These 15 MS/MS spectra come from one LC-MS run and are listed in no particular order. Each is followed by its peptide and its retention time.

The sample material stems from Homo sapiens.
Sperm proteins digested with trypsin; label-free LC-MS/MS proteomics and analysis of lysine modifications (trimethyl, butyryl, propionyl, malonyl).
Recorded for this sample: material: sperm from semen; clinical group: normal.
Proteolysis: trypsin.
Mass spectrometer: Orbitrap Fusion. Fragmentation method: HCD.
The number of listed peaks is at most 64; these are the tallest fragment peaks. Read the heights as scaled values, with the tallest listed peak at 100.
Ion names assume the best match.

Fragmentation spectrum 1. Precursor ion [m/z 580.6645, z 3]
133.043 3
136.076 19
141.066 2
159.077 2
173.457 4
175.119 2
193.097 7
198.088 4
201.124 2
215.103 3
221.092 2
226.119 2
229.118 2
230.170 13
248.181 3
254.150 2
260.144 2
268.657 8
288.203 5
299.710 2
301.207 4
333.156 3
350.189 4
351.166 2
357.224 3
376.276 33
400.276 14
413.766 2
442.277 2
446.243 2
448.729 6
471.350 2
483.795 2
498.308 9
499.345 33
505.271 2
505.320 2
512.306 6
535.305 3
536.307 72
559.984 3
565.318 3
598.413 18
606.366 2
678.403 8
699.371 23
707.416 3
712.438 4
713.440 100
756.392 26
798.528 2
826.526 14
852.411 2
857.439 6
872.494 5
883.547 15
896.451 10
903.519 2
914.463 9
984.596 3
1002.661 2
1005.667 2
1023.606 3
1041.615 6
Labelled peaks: {"y1": 376.276, "y2": 536.307, "y2(2+)": 268.657, "y3": 699.371, "y3(2+)": 350.189, "y4": 756.392, "y5": 857.439, "y6": 914.463, "b1": 301.207, "b2": 400.276, "b3": 499.345, "b4": 598.413, "b5": 713.440, "b6": 826.526, "b7": 883.547, "b8": 984.596, "b9": 1041.615, "y2-NH3(2+)": 260.144, "y6-H2O": 896.451, "y6-H2O(2+)": 448.729, "y7-H2O(2+)": 505.271, "b9-H2O": 1023.606, "a3": 471.350, "a6": 798.528, "GT-H2O internal": 141.066, "GT internal": 159.077, "GY-CO internal": 193.097, "DL-CO internal": 201.124, "VD internal": 215.103, "GY internal": 221.092, "DL internal": 229.118, "imm(C(cam))": 133.043, "imm(Y)": 136.076, "tag ion": 230.170}
Ranking:
1) (+229.16)-AVVVDLGTGYC(+57.02)K(+229.16) | 99%
RT: 25.8 min

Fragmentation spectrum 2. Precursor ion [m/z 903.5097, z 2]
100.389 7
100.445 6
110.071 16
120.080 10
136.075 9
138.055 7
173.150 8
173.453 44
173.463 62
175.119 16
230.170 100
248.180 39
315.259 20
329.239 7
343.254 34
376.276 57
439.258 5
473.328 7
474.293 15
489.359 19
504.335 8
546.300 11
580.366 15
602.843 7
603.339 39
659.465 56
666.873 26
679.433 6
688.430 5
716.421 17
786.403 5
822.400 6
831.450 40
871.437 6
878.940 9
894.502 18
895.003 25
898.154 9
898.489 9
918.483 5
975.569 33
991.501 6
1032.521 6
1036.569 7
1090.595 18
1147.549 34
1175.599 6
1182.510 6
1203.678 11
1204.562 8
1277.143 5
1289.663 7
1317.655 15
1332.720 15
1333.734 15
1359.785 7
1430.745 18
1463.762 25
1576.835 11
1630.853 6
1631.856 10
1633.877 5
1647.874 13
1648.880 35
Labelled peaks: {"y1": 376.276, "y2": 489.359, "y4": 659.465, "y7": 975.569, "y8": 1090.595, "y9": 1203.678, "y10": 1332.720, "y11": 1463.762, "b1": 343.254, "b2": 474.293, "b3": 603.339, "b4": 716.421, "b5": 831.450, "b6": 918.483, "b7": 1032.521, "b8": 1147.549, "b9": 1204.562, "b10": 1317.655, "b11": 1430.745, "a1": 315.259, "a4": 688.430, "a10": 1289.663, "prec-H2O(2+)": 894.502, "tag ion": 230.170, "prec-H2O(2+) 13C": 895.003, "y10 13C": 1333.734}
Ranking:
1) (+229.16)-IMELDSNDGLLK(+229.16) | 99%
RT: 30.6 min

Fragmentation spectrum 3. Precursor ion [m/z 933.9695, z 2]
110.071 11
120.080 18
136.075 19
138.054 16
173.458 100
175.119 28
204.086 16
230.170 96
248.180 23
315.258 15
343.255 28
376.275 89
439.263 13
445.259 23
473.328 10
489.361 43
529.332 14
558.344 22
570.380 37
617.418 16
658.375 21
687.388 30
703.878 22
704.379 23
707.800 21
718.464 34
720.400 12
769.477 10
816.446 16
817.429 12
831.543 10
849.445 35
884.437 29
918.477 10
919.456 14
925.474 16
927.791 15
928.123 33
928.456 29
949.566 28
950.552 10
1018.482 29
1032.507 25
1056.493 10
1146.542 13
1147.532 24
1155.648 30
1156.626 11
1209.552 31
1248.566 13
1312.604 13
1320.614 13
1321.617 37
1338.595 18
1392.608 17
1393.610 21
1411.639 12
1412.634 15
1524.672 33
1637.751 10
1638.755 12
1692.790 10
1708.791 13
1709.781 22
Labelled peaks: {"y1": 175.119, "y6": 720.400, "y7": 849.445, "y11": 1209.552, "y12": 1338.595, "y13": 1524.672, "b1": 343.255, "b2": 529.332, "b3": 658.375, "b7": 1018.482, "b8": 1147.532, "b9": 1248.566, "b10": 1411.639, "y4-NH3": 439.263, "b10-H2O": 1393.610, "a1": 315.258, "imm(Y)": 136.075, "tag ion": 230.170, "b10 13C": 1412.634}
Ranking:
1) (+229.16)-LWEGMGDETYPLAR | 99%
RT: 31.2 min

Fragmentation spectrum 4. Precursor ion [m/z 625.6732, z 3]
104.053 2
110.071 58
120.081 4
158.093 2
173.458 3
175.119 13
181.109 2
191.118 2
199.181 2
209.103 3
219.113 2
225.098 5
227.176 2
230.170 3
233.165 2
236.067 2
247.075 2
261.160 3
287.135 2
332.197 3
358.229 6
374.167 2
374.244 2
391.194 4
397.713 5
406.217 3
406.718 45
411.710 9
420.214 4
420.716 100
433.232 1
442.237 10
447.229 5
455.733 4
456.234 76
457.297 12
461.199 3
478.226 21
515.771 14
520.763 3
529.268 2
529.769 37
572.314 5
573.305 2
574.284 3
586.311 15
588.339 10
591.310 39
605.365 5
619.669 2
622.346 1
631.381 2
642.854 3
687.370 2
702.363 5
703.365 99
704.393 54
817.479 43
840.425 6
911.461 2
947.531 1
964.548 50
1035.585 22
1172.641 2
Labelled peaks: {"y1": 175.119, "y3": 391.194, "y4": 478.226, "y5": 591.310, "y6": 704.393, "y7": 817.479, "y8": 964.548, "y9": 1035.585, "y10": 1172.641, "b1": 358.229, "b2": 457.297, "b3": 588.339, "b4": 703.365, "b5": 840.425, "b5(2+)": 420.716, "b6": 911.461, "b6(2+)": 456.234, "b7(2+)": 529.769, "b8(2+)": 586.311, "b9(2+)": 642.854, "y1-NH3": 158.093, "y2-NH3": 287.135, "y3-NH3": 374.167, "y4-NH3": 461.199, "y5-H2O": 573.305, "y5-NH3": 574.284, "y6-NH3": 687.370, "b5-H2O(2+)": 411.710, "b6-H2O(2+)": 447.229, "b7-H2O(2+)": 520.763, "prec-H2O(3+)": 619.669, "HA-CO internal": 181.109, "AF-CO internal": 191.118, "LL-CO internal": 199.181, "HA internal": 209.103, "AF internal": 219.113, "LL internal": 227.176, "FL-CO internal": 233.165, "MD internal": 247.075, "FL internal": 261.160, "AFL internal": 332.197, "FLL internal": 374.244, "imm(M)": 104.053, "imm(H)": 110.071, "imm(F)": 120.081, "tag ion": 230.170}
Ranking:
1) (+229.16)-QVMDHAFLLLSSER | 99%
RT: 30.3 min

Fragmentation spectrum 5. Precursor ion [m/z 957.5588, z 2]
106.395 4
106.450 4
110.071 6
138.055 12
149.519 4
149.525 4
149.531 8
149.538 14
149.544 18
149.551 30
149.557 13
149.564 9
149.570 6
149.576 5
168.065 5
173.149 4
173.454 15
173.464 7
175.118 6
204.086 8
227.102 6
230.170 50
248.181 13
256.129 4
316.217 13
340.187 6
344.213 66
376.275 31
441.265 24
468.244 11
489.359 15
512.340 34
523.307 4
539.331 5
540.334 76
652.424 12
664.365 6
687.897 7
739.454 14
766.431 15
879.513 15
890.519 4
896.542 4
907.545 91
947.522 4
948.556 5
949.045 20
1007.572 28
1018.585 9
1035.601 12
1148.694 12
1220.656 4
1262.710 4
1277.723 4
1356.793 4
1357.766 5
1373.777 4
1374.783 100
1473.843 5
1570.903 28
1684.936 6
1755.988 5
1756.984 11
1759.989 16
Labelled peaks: {"y1": 376.275, "y2": 489.359, "y3": 652.424, "y4": 739.454, "y6": 907.545, "y7": 1035.601, "y8": 1148.694, "y9": 1277.723, "y10": 1374.783, "y10(2+)": 687.897, "y11": 1473.843, "y12": 1570.903, "b1": 344.213, "b2": 441.265, "b3": 540.334, "b5": 766.431, "b6": 879.513, "b7": 1007.572, "y6-NH3": 890.519, "y7-NH3": 1018.585, "y10-NH3": 1357.766, "b3-NH3": 523.307, "a1": 316.217, "a3": 512.340, "prec-H2O(2+)": 948.556, "prec-NH3(2+)": 949.045, "PE internal": 227.102, "PAS internal": 256.129, "PEL internal": 340.187, "PELQ internal": 468.244, "PVPELQ internal": 664.365, "tag ion": 230.170}
Ranking:
1) (+229.16)-NPVPELQPASYLK(+229.16) | 99%
RT: 28.5 min

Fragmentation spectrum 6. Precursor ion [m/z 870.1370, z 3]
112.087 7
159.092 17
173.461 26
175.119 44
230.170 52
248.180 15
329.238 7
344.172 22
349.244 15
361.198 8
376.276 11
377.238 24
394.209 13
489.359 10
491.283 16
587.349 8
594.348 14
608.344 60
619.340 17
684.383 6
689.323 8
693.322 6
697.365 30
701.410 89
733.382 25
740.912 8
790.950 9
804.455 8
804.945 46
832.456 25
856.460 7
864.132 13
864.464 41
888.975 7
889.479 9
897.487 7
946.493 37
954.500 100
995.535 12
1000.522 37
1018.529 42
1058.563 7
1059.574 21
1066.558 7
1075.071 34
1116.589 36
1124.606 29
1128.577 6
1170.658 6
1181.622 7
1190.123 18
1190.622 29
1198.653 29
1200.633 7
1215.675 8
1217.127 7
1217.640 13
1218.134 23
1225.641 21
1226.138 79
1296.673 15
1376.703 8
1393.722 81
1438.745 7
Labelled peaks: {"y1": 175.119, "y2": 361.198, "y5": 701.410, "y8": 1000.522, "y9": 1128.577, "y11": 1296.673, "y12": 1393.722, "y12(2+)": 697.365, "y15(2+)": 888.975, "y17(2+)": 995.535, "y19(2+)": 1116.589, "b1": 377.238, "b2": 491.283, "b3": 619.340, "b4": 733.382, "b5": 832.456, "b6": 946.493, "b7": 1059.574, "b8": 1215.675, "b8(2+)": 608.344, "b11(2+)": 740.912, "b12(2+)": 804.945, "b15(2+)": 954.500, "b16(2+)": 1018.529, "b17(2+)": 1075.071, "b18(2+)": 1124.606, "b19(2+)": 1217.640, "y2-NH3": 344.172, "y5-NH3": 684.383, "y12-NH3": 1376.703, "b8-NH3": 1198.653, "b17-NH3(2+)": 1066.558, "a1": 349.244, "a5": 804.455, "prec-H2O(3+)": 864.132, "prec-NH3(3+)": 864.464, "PPAQ internal": 394.209, "imm(R-NH3)": 112.087, "imm(W)": 159.092, "tag ion": 230.170, "y15(2+) 13C": 889.479, "b19(2+) 13C": 1218.134}
Ranking:
1) (+229.16)-FNQNVNLRPPAQPSDQLVWR | 99%
RT: 26.2 min

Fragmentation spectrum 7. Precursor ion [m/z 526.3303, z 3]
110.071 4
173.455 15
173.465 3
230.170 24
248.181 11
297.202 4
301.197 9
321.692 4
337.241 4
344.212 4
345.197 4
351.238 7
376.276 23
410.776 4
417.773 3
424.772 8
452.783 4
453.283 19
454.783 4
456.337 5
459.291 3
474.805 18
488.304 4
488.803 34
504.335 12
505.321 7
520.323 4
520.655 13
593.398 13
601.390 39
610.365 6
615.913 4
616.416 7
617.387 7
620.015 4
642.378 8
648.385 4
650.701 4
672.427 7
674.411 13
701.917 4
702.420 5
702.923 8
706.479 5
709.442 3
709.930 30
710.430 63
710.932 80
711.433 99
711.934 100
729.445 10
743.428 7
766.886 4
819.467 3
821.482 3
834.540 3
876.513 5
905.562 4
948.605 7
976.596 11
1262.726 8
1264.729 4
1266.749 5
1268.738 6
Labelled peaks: {"y1": 376.276, "y2": 504.335, "y3": 601.390, "y3(2+)": 301.197, "y4": 672.427, "y5": 729.445, "y6": 876.513, "y7(2+)": 617.387, "b1": 344.212, "b2(2+)": 351.238, "b3(2+)": 424.772, "b4": 905.562, "b4(2+)": 453.283, "b5": 976.596, "b5(2+)": 488.803, "a5": 948.605, "prec-H2O(3+)": 520.323, "prec-NH3(3+)": 520.655, "tag ion": 230.170}
Ranking:
1) (+229.16)-NK(+229.16)FGAPQK(+229.16) | 99%
RT: 16.8 min

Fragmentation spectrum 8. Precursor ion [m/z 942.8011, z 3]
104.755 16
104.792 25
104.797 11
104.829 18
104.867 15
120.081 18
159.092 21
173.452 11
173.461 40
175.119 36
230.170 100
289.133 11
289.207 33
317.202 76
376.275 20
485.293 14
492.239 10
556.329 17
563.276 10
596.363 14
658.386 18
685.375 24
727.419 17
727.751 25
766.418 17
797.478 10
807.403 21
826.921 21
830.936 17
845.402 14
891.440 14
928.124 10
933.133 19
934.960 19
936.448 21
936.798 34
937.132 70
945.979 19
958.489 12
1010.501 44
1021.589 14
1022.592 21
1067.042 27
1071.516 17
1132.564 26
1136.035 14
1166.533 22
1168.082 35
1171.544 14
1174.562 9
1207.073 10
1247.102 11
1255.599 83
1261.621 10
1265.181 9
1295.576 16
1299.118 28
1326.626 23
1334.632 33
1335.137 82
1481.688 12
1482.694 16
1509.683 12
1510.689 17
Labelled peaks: {"y1": 175.119, "y3": 492.239, "y4": 563.276, "y6": 807.403, "y7": 936.448, "y9": 1166.533, "y10": 1295.576, "y11(2+)": 826.921, "y12(2+)": 891.440, "y13(2+)": 934.960, "y15(2+)": 1071.516, "y16(2+)": 1136.035, "y18(2+)": 1207.073, "y19(2+)": 1255.599, "b1": 317.202, "b3": 485.293, "b4": 556.329, "b5": 685.375, "b6": 845.402, "b7": 958.489, "b9": 1174.562, "b10(2+)": 766.418, "b11(2+)": 830.936, "b13(2+)": 945.979, "b14(2+)": 1010.501, "b15(2+)": 1067.042, "b16(2+)": 1132.564, "b17(2+)": 1168.082, "y2-NH3": 289.133, "a1": 289.207, "prec-H2O(3+)": 936.798, "prec-NH3(3+)": 937.132, "imm(W)": 159.092, "tag ion": 230.170}
Ranking:
1) (+229.16)-SPAAEC(+57.02)LSEK(+229.16)ETEELMAWMR | 99%
RT: 33.8 min

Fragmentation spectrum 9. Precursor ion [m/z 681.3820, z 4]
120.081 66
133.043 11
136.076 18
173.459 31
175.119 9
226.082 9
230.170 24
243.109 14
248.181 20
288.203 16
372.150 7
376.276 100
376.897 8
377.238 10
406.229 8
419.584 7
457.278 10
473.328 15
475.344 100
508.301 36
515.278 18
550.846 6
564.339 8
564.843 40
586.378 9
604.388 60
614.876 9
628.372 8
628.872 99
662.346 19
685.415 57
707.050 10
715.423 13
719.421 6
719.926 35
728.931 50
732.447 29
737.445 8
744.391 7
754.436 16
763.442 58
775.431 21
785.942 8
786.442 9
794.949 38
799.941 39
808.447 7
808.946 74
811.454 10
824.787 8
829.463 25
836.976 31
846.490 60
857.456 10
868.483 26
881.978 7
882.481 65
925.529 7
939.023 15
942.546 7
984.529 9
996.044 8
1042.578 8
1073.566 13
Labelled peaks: {"y1": 376.276, "y2": 475.344, "y3": 604.388, "y4": 732.447, "y5": 846.490, "b5(2+)": 508.301, "b6(2+)": 564.843, "b7(2+)": 628.872, "b8(2+)": 685.415, "b9(2+)": 728.931, "b10(2+)": 808.946, "b11(2+)": 882.481, "b12(2+)": 939.023, "b13(2+)": 996.044, "y3-H2O": 586.378, "y4-NH3": 715.423, "y5-NH3": 829.463, "y6-NH3": 942.546, "b9-H2O(2+)": 719.926, "b10-H2O(2+)": 799.941, "NQ internal": 243.109, "ENQ internal": 372.150, "imm(F)": 120.081, "imm(C(cam))": 133.043, "tag ion": 230.170}
Ranking:
1) (+229.16)-GK(+229.16)ENQLQLSC(+57.02)FINQEVK(+229.16) | 99%
RT: 28.2 min

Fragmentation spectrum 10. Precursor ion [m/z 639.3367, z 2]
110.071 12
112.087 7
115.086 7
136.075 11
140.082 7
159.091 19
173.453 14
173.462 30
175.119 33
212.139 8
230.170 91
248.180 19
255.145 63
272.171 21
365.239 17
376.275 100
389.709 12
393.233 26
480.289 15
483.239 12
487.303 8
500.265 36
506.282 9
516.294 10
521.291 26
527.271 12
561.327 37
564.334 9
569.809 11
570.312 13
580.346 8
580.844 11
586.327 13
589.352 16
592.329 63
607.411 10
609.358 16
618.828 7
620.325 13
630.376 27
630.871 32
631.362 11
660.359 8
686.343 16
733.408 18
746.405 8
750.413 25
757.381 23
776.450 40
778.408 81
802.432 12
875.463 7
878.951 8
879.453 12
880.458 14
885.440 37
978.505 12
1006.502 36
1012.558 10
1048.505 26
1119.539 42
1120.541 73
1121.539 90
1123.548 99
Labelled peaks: {"y1": 175.119, "y2": 272.171, "y4": 500.265, "y5": 686.343, "y6": 757.381, "y7": 885.440, "b1": 393.233, "b2": 521.291, "b3": 592.329, "b4": 778.408, "b5": 875.463, "b6": 1006.502, "y2-NH3": 255.145, "y4-NH3": 483.239, "a1": 365.239, "a3": 564.334, "a4": 750.413, "a6": 978.505, "imm(R-NH3)": 112.087, "imm(Y)": 136.075, "imm(W)": 159.091, "tag ion": 230.170}
Ranking:
1) (+229.16)-YQAWPMPR | 99%
RT: 24.6 min

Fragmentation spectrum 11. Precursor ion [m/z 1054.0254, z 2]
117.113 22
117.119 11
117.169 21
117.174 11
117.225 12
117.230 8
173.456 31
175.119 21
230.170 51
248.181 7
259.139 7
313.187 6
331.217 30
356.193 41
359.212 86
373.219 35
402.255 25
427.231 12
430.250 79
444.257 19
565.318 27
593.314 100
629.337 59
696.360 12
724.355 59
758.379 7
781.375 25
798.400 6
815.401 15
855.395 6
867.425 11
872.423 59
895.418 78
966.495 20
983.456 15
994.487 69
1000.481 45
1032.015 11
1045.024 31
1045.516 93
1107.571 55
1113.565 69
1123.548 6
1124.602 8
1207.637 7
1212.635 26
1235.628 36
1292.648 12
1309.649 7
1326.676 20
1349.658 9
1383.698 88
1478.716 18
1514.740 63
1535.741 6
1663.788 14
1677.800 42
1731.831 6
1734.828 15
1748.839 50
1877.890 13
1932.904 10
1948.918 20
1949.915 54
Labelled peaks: {"y1": 175.119, "y3": 373.219, "y4": 444.257, "y6": 629.337, "y7": 758.379, "y8": 815.401, "y9": 872.423, "y10": 1000.481, "y11": 1113.565, "y12": 1212.635, "y13": 1326.676, "y14": 1383.698, "y15": 1514.740, "y16": 1677.800, "y17": 1748.839, "b1": 359.212, "b2": 430.250, "b3": 593.314, "b4": 724.355, "b5": 781.375, "b6": 895.418, "b7": 994.487, "b8": 1107.571, "b9": 1235.628, "b10": 1292.648, "b12": 1478.716, "b13": 1535.741, "b14": 1663.788, "b15": 1734.828, "y2-NH3": 259.139, "y3-NH3": 356.193, "y4-NH3": 427.231, "y9-NH3": 855.395, "y10-NH3": 983.456, "y13-NH3": 1309.649, "a1": 331.217, "a2": 402.255, "a3": 565.318, "a4": 696.360, "a6": 867.425, "a7": 966.495, "a9": 1207.637, "prec-H2O(2+)": 1045.024, "prec-NH3(2+)": 1045.516, "tag ion": 230.170}
Ranking:
1) (+229.16)-EAYMGNVLQGGEGQAPTR | 99%
RT: 22.6 min

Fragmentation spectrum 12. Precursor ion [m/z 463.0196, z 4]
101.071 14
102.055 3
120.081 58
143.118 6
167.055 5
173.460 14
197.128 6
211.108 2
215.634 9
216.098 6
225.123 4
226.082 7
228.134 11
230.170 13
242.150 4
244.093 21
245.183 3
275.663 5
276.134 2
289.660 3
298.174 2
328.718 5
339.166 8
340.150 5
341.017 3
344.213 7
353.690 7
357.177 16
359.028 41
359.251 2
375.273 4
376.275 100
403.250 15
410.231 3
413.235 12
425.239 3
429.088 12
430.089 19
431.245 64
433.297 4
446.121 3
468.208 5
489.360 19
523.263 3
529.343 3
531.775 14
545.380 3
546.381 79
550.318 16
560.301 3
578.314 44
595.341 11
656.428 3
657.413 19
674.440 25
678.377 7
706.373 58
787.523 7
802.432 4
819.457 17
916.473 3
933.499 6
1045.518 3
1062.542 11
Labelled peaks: {"y1": 376.275, "y2": 489.360, "y2(2+)": 245.183, "y3": 546.381, "y4": 674.440, "y5": 787.523, "b2": 344.213, "b3": 431.245, "b4": 578.314, "b5": 706.373, "b6": 819.457, "b7": 933.499, "b8": 1062.542, "y1-NH3": 359.251, "y4-H2O": 656.428, "y4-NH3": 657.413, "b3-H2O": 413.235, "b4-H2O": 560.301, "b6-NH3": 802.432, "b7-NH3": 916.473, "b8-NH3": 1045.518, "a3": 403.250, "a4": 550.318, "a5": 678.377, "NE-CO internal": 216.098, "NE-H2O internal": 226.082, "LN internal": 228.134, "QL internal": 242.150, "NE internal": 244.093, "FQ internal": 276.134, "LNE-H2O internal": 339.166, "LNE internal": 357.177, "imm(Q)": 101.071, "imm(E)": 102.055, "imm(F)": 120.081, "tag ion": 230.170}
Ranking:
1) (+229.16)-GGSFQLNELQGLK(+229.16) | 99%
RT: 29.2 min

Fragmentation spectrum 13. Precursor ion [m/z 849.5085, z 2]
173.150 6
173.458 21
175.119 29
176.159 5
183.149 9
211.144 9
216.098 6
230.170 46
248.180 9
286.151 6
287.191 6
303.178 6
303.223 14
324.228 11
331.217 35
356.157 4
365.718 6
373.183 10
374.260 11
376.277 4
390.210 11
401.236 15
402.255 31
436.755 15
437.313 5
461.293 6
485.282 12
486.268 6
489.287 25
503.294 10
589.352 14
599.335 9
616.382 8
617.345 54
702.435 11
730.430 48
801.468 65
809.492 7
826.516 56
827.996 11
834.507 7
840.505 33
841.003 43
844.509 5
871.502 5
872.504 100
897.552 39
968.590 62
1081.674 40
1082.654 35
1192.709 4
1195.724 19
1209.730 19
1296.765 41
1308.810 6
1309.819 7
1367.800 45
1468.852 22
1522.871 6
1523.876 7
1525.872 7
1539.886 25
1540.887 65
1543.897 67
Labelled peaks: {"y1": 175.119, "y2": 303.178, "y3": 390.210, "y4": 503.294, "y5": 616.382, "y7": 826.516, "y8": 897.552, "y9": 968.590, "y10": 1081.674, "y11": 1209.730, "y12": 1296.765, "y13": 1367.800, "b1": 331.217, "b2": 402.255, "b3": 489.287, "b4": 617.345, "b5": 730.430, "b6": 801.468, "b7": 872.504, "b10": 1195.724, "b11": 1308.810, "y2-NH3": 286.151, "y3-NH3": 373.183, "y4-H2O": 485.282, "y4-NH3": 486.268, "y7-NH3": 809.492, "y11-NH3": 1192.709, "b4-H2O": 599.335, "a1": 303.223, "a2": 374.260, "a3": 461.293, "a4": 589.352, "a5": 702.435, "a7": 844.509, "prec-H2O(2+)": 840.505, "prec-NH3(2+)": 841.003, "PI-CO internal": 183.149, "PI internal": 211.144, "SQ internal": 216.098, "PII internal": 324.228, "PIII internal": 437.313, "tag ion": 230.170, "b11 13C": 1309.819}
Ranking:
1) (+229.16)-TASQLAAPIIISQR | 99%
RT: 25.1 min

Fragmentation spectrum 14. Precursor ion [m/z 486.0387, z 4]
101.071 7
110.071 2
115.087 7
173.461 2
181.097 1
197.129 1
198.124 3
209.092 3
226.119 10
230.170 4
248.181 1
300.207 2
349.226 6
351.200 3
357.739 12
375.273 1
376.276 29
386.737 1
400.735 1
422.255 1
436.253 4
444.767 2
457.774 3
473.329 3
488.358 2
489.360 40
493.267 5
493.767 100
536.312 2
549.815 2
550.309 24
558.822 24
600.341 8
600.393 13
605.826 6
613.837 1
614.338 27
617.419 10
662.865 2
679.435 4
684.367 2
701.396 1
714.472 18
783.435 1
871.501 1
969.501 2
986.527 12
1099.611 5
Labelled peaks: {"y1": 376.276, "y2": 489.360, "y3": 617.419, "y4": 714.472, "y4(2+)": 357.739, "b3": 701.396, "b3(2+)": 351.200, "b4(2+)": 400.735, "b5": 871.501, "b5(2+)": 436.253, "b6": 986.527, "b6(2+)": 493.767, "b7": 1099.611, "b7(2+)": 550.309, "b8(2+)": 614.338, "b9(2+)": 662.865, "b11(2+)": 783.435, "y3-NH3": 600.393, "y4-NH3(2+)": 349.226, "b3-NH3": 684.367, "b6-NH3": 969.501, "b8-NH3(2+)": 605.826, "QP-CO internal": 198.124, "QP internal": 226.119, "imm(Q)": 101.071, "tag ion": 230.170}
Ranking:
1) (+229.16)-RWEVADLQPQLK(+229.16) | 99%
RT: 25.6 min

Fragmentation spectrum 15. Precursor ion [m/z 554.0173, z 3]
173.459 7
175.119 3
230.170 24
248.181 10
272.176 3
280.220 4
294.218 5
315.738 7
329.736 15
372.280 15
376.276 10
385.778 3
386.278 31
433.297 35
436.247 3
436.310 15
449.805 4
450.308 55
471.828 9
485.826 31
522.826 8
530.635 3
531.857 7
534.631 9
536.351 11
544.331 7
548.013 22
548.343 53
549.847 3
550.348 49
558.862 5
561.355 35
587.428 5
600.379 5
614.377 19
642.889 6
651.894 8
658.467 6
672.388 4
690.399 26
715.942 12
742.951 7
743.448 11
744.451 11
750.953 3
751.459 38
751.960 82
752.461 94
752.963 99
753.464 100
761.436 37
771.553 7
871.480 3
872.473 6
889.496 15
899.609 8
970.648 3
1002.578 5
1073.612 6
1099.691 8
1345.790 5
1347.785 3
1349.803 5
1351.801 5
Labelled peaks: {"y1": 376.276, "y2": 433.297, "y3": 561.355, "y4": 690.399, "y5": 761.436, "y6": 889.496, "y7": 1002.578, "y8": 1073.612, "b1": 587.428, "b1(2+)": 294.218, "b2": 658.467, "b2(2+)": 329.736, "b3": 771.553, "b3(2+)": 386.278, "b4": 899.609, "b4(2+)": 450.308, "b5": 970.648, "b5(2+)": 485.826, "b6": 1099.691, "b6(2+)": 550.348, "b7(2+)": 614.377, "b8(2+)": 642.889, "y3-NH3": 544.331, "y4-H2O": 672.388, "y6-H2O": 871.480, "y6-NH3": 872.473, "y6-H2O(2+)": 436.247, "prec-H2O(3+)": 548.013, "prec-NH3(3+)": 548.343, "tag ion": 230.170}
Ranking:
1) (+229.16)-K(+229.16)ALQAEQGK(+229.16) | 99%
RT: 14.5 min